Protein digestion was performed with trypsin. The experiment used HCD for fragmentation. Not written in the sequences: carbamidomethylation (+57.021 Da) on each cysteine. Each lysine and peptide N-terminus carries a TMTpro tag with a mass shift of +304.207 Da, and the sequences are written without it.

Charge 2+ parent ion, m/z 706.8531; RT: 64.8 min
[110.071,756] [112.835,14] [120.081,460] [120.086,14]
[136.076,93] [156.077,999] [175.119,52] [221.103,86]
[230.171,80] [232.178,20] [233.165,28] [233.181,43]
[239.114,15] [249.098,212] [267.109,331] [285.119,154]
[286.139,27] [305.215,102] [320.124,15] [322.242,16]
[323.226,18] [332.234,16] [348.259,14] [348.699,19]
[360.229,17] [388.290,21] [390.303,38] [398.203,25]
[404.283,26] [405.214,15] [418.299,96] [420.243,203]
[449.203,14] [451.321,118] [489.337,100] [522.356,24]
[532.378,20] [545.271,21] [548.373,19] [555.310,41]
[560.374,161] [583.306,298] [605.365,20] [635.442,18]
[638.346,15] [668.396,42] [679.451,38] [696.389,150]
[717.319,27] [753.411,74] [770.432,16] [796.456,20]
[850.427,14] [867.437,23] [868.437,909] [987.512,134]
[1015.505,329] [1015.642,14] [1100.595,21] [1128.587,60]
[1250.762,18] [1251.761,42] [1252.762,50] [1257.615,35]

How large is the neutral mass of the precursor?
Result 1411.692 Da; calc: (m/z − 1.00728) × 2.

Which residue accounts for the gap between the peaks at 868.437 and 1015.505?
That is a gap of 147.068, so it matches phenylalanine (F) (residue mass 147.068).

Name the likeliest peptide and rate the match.
DYLGDFIEH
ID confidence: near certain

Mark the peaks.
156.08 y1+, 868.44 b5+, 110.07 Imm-H, 120.08 Imm-F, 267.11 y2-H2O+, 1015.51 b6+, 583.31 b2+, 420.24 b1+, 285.12 y2+, 696.39 b3+, 987.51 a6+, 305.22 intact tag, 136.08 Imm-Y, 753.41 b4+, 1128.59 b7+, 668.40 a3+, 555.31 a2+, 286.14 LGD internal, 717.32 y6+, 398.20 y3+, 1100.60 a7+, 545.27 y4+, 320.12 GDF internal, 850.43 b5-H2O+, 449.20 YLGD internal

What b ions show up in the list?
b1, b2, b3, b4, b5, b6 and b7.